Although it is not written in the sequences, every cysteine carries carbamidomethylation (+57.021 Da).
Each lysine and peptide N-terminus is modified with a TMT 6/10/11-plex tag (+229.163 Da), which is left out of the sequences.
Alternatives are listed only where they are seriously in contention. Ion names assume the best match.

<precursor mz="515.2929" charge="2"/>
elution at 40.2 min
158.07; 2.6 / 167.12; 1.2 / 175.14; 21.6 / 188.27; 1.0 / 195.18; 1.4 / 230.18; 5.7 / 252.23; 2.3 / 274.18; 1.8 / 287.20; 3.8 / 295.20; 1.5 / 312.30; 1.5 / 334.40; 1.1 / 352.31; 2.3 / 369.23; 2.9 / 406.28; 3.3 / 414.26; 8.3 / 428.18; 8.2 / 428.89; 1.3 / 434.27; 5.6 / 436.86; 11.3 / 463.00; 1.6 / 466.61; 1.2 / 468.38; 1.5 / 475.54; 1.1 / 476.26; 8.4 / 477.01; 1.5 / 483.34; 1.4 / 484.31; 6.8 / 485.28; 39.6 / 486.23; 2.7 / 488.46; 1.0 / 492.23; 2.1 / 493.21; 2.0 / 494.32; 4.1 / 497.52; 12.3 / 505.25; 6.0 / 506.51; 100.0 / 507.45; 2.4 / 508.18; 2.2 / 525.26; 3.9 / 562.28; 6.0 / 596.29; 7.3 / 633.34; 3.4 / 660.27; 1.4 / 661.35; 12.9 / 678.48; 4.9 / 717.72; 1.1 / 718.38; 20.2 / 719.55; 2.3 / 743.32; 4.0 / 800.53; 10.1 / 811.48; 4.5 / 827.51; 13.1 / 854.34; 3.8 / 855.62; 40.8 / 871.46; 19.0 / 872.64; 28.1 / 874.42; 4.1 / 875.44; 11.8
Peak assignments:
y1: 175.14
y3: 369.23
y5: 525.26
y6: 596.29
y7: 743.32
b1: 287.20
b2: 434.27
b3: 505.25
b4: 562.28
b5: 661.35
b6: 718.38
b7: 855.62
b7++: 428.18
y1-NH3: 158.07
y5-NH3: 508.18
a2: 406.28
a5: 633.34
a7: 827.51
precursor-H2O++: 506.51
b6 isotope: 719.55
Proposed sequence: GFAGVGHR
How sure: 99%
Chemical formula: C43[13C]4H73N14[15N]O11; Monoisotopic mass: 1028.5719 Da; Backbone bonds with an ion: 7 of 7; Protein match: CUB domain-containing protein (PAPYR_7795, A0ABQ8UC56); Taxon: Paratrimastix pyriformis; Neutral mass: 1028.571 Da; Residues the ladder does not order: none

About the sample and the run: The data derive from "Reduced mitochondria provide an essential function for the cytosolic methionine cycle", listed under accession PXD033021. organism=Paratrimastix pyriformis. Sample details: material: cells; tmt channels: differential centrifugation subcellular fractions (LOPIT). Proteolysis was carried out with trypsin. Instrument and fragmentation method: Orbitrap Fusion, CID. Fragment masses are of low resolution, good to about 0.5 m/z.